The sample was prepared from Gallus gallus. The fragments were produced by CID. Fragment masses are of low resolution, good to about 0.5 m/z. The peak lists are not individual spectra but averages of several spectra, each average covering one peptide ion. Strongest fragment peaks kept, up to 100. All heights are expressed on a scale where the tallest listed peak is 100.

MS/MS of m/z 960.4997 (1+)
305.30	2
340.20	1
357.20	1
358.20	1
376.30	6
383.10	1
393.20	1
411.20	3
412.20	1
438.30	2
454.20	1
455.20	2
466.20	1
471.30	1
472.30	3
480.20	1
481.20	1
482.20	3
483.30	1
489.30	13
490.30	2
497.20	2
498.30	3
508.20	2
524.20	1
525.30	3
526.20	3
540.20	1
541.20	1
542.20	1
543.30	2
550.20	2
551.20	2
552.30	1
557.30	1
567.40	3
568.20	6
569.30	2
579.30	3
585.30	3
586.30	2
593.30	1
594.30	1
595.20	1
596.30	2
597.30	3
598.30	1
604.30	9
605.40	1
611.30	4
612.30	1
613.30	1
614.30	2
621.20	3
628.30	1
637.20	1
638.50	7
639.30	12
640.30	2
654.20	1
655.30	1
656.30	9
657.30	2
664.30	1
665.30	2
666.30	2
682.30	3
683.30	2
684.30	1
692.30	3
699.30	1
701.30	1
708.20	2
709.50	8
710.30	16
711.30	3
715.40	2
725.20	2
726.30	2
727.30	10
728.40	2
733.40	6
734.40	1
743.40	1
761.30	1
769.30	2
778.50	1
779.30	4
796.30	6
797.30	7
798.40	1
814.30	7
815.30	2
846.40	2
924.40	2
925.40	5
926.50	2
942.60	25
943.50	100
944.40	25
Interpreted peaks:
ion	m/z
y5	489.30
y6	604.30
b6	656.30
b7	727.30
b6-NH3	639.30
b7-NH3	710.30
prec-H2O	942.60
prec-NH3	943.50
y5 isotope	490.30
y6 isotope	605.40
b6-NH3 isotope	640.30
b6 isotope	657.30
b7-NH3 isotope	711.30
b7 isotope	728.40
First choice: NIEDLAASK
Estimated probability: 99%
Mods: none; Elemental formula: C40H69N11O16; Explained intensity: 48%; Bond coverage: 4 of 8; From protein: Vitellogenin-1 (VTG1, P87498); Position in protein: 919-927; Organism: Gallus gallus; Order taken from the database: N1-E3, L5-A6, S8-K9